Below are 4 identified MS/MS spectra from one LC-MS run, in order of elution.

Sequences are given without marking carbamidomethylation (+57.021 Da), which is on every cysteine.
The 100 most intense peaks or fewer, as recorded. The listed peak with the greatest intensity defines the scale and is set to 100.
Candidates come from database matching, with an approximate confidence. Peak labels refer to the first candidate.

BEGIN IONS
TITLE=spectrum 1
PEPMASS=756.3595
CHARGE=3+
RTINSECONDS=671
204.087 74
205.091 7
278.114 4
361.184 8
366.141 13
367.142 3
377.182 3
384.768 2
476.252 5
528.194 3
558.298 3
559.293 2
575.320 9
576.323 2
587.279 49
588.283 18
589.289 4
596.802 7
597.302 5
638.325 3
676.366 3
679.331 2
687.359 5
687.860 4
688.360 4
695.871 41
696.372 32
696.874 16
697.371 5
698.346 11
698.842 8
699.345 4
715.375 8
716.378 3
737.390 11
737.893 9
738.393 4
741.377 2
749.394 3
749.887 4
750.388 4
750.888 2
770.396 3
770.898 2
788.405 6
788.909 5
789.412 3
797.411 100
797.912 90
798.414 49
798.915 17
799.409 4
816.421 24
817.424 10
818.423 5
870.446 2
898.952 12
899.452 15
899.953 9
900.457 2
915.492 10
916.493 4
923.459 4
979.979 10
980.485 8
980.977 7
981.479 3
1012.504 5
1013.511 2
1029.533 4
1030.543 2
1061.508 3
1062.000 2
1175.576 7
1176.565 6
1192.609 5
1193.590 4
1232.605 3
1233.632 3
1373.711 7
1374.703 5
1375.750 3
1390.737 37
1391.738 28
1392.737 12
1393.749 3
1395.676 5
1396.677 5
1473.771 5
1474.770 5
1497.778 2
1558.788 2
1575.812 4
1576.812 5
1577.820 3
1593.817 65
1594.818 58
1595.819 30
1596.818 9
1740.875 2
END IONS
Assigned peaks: 361.184 y3 +GER, 587.279 y5 +PE, 715.375 y6 +K, 816.421 y7 +T, 915.492 y8 +V, 1029.533 y9 +N, 596.802 y10++ +Y, 476.252 b4, 575.320 b5 +V, 676.366 b6 +T, 698.346 y6-NH3, 1012.504 y9-NH3, 1175.576 y10-NH3, 558.298 b5-NH3, 204.087 ox HexNAc, 366.141 ox HexHexNAc, 528.194 ox Hex2HexNAc, 695.871 Y0++, 797.411 Y1++, 870.446 Y1+Fuc++, 898.952 Y2++, 979.979 Y3++, 1390.737 Y0, 1593.817 Y1, 278.114 internal YN, 377.182 internal VYN, 205.091 ox HexNAc 13C, 367.142 ox HexHexNAc 13C, 576.323 b5 13C, 588.283 y5 13C, 589.289 y5 13C2, 597.302 y10++ 13C, 696.372 Y0++ 13C, 696.874 Y0++ 13C2, 697.371 Y0++ 13C3, 699.345 y6-NH3 13C, 716.378 y6 13C, 797.912 Y1++ 13C, 798.414 Y1++ 13C2, 798.915 Y1++ 13C3, 817.424 y7 13C, 818.423 y7 13C2, 899.452 Y2++ 13C, 899.953 Y2++ 13C2, 900.457 Y2++ 13C3, 916.493 y8 13C, 980.485 Y3++ 13C, 1013.511 y9-NH3 13C, 1030.543 y9 13C, 1391.738 Y0 13C, 1392.737 Y0 13C2, 1393.749 Y0 13C3, 1594.818 Y1 13C, 1595.819 Y1 13C2, 1596.818 Y1 13C3
Proposed peptide: VVYN(HexNAc2Hex2Fuc1)VTKPEGER
Certainty: very likely
Calculated mass: 2266.0475 Da
Mass error: +4.0 ppm
Intensity explained: 84%
Precursor neutral mass: 2266.057 Da

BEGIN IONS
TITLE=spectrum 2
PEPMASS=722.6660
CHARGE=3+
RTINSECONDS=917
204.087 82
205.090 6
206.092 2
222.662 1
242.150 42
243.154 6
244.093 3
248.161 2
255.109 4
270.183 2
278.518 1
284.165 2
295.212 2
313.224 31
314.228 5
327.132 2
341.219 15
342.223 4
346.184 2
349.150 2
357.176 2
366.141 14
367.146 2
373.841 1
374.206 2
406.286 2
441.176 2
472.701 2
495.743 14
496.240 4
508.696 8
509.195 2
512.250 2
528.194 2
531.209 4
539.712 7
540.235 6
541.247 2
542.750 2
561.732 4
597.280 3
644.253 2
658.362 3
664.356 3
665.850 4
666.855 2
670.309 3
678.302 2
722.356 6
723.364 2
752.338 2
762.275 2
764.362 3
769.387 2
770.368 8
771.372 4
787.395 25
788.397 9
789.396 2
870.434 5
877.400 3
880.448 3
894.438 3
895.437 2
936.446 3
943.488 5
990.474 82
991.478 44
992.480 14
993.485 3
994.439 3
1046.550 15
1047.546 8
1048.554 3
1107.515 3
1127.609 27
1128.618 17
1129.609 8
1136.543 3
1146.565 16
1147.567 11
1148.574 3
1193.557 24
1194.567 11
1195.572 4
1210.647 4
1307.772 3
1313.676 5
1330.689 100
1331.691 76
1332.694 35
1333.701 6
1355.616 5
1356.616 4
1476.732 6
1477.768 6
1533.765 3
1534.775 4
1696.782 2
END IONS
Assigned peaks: 248.161 y2 +TK, 787.395 y7, 943.488 y9 +GV, 242.150 b3 +AIG, 341.219 b4 +V, 880.448 b9, 769.387 y7-H2O, 770.368 y7-NH3, 764.362 b8-NH3, 313.224 a4, 204.087 ox HexNAc, 366.141 ox HexHexNAc, 528.194 ox Hex2HexNAc, 665.850 Y1++, 1127.609 Y0, 1330.689 Y1, 1476.732 Y1+Fuc, 1533.765 Y2, 270.183 internal IGV, 327.132 internal PND, 441.176 internal PNDN, 205.090 ox HexNAc 13C, 206.092 ox HexNAc 13C2, 243.154 b3 13C, 314.228 a4 13C, 342.223 b4 13C, 367.146 ox HexHexNAc 13C, 771.372 y7-NH3 13C, 788.397 y7 13C, 789.396 y7 13C2, 1128.618 Y0 13C, 1331.691 Y1 13C, 1332.694 Y1 13C2, 1333.701 Y1 13C3, 1534.775 Y2 13C
Proposed peptide: AIGVPNDN(HexNAc2Hex3Fuc1)VTK
Certainty: very likely
Calculated mass: 2164.9734 Da
Mass error: +1.3 ppm
Intensity explained: 57%
Precursor neutral mass: 2164.976 Da

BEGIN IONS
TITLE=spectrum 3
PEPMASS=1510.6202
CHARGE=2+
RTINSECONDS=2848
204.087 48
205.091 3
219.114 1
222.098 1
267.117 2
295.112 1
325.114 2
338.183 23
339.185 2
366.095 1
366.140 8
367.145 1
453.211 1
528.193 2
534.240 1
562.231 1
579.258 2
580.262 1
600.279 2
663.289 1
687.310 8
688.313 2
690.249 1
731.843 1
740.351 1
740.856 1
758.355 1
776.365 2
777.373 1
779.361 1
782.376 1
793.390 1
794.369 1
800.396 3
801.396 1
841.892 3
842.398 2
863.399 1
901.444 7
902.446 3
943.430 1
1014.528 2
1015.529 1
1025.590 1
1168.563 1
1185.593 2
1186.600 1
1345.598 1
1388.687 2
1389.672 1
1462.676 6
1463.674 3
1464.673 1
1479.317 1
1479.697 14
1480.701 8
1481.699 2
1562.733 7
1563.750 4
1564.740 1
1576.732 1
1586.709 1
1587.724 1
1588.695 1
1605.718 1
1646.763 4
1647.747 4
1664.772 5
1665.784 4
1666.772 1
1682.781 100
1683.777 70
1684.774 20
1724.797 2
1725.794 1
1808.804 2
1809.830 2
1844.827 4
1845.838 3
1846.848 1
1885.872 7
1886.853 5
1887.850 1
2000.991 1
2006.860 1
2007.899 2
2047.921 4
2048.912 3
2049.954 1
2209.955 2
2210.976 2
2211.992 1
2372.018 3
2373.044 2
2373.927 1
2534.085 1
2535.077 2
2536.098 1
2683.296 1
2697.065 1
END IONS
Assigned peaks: 338.183 y2 +YR, 453.211 y3 +D, 600.279 y4 +F, 687.310 y5 +S, 800.396 y6 +L, 901.444 y7 +T, 1014.528 y8 +L, 1185.593 y10 +GN, 579.258 b5, 1168.563 y10-NH3, 562.231 b5-NH3, 776.365 b7-NH3, 267.117 a2, 204.087 ox HexNAc, 366.140 ox HexHexNAc, 528.193 ox Hex2HexNAc, 740.351 Y0++, 841.892 Y1++, 1479.697 Y0, 1682.781 Y1, 1885.872 Y2, 2047.921 Y3, 2209.955 Y4, 2372.018 Y5, 205.091 ox HexNAc 13C, 339.185 y2 13C, 367.145 ox HexHexNAc 13C, 580.262 b5 13C, 688.313 y5 13C, 740.856 Y0++ 13C, 777.373 b7-NH3 13C, 801.396 y6 13C, 842.398 Y1++ 13C, 902.446 y7 13C, 1015.529 y8 13C, 1186.600 y10 13C, 1480.701 Y0 13C, 1481.699 Y0 13C2, 1683.777 Y1 13C, 1684.774 Y1 13C2, 2048.912 Y3 13C, 2210.976 Y4 13C, 2211.992 Y4 13C2
Proposed peptide: YMGN(HexNAc2Hex7)LTLSFDYR
Certainty: very likely
Calculated mass: 3019.2149 Da
Mass error: +3.6 ppm
Intensity explained: 79%
Precursor neutral mass: 3019.226 Da

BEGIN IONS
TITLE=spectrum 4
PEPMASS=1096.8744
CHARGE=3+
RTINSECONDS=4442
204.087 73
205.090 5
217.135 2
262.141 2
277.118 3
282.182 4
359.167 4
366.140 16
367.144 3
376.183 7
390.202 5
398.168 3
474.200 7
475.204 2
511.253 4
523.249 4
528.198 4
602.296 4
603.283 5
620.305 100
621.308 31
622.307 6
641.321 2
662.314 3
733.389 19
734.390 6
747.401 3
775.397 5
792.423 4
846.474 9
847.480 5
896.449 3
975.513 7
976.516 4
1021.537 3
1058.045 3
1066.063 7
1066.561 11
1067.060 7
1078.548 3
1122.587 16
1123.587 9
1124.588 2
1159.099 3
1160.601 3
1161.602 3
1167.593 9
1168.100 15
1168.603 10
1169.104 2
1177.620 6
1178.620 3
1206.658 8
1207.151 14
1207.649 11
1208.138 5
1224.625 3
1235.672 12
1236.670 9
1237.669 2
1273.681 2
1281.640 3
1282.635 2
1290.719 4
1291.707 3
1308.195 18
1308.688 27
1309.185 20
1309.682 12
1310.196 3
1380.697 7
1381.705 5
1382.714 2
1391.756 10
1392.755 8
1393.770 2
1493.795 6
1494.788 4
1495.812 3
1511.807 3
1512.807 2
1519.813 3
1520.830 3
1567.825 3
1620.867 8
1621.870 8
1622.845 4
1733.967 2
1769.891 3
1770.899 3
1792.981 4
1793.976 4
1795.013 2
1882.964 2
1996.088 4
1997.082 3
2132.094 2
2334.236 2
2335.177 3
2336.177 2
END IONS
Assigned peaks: 262.141 y2 +DK, 376.183 y3 +N, 523.249 y4 +F, 620.305 y5 +P, 733.389 y6 +L, 846.474 y7 +L, 975.513 y8 +E, 1122.587 y9 +F, 1235.672 y10 +I, 1391.756 y12 +GV, 1519.813 y13 +Q, 1620.867 y14 +T, 1733.967 y15 +I, 1066.063 y19++, 282.182 b3 +API, 792.423 b8, 1021.537 b10 +TQ, 1078.548 b11 +G, 1177.620 b12 +V, 1290.719 b13 +I, 1792.981 b17, 602.296 y5-H2O, 603.283 y5-NH3, 662.314 b7-NH3, 775.397 b8-NH3, 1160.601 b12-NH3, 1273.681 b13-NH3, 204.087 ox HexNAc, 366.140 ox HexHexNAc, 528.198 ox Hex2HexNAc, 1206.658 Y0++, 1308.195 Y1++, 277.118 internal FE, 390.202 internal IFE, 398.168 internal PEGN, 474.200 internal PFND, 511.253 internal PEGNI, 205.090 ox HexNAc 13C, 367.144 ox HexHexNAc 13C, 475.204 internal PFND 13C, 621.308 y5 13C, 622.307 y5 13C2, 734.390 y6 13C, 847.480 y7 13C, 976.516 y8 13C, 1066.561 y19++ 13C, 1067.060 y19++ 13C2, 1123.587 y9 13C, 1124.588 y9 13C2, 1161.602 b12-NH3 13C, 1178.620 b12 13C, 1207.151 Y0++ 13C, 1207.649 Y0++ 13C2, 1236.670 y10 13C, 1237.669 y10 13C2, 1308.688 Y1++ 13C, 1309.185 Y1++ 13C2, 1309.682 Y1++ 13C3, 1392.755 y12 13C, 1393.770 y12 13C2, 1621.870 y14 13C, 1793.976 b17 13C
Proposed peptide: APIPEGNITQGVIFELLPFNDK, glycosylated (about 876 Da of glycan, composition uncertain)
Certainty: very likely
Precursor neutral mass: 3287.601 Da

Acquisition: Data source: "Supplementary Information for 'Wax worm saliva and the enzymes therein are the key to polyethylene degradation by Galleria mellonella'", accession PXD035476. The specimen is from Galleria mellonella. The study asks whether wax worm (Galleria mellonella larva) saliva and its enzymes oxidize and depolymerize polyethylene. Saliva proteins were profiled by shotgun proteomics, and fractions from size exclusion and ion exchange chromatography were analysed to narrow down candidate oxidases. The sample: material: saliva; time: larva; medium: beeswax. Proteins were cut into peptides with trypsin. Recorded on Q Exactive HF.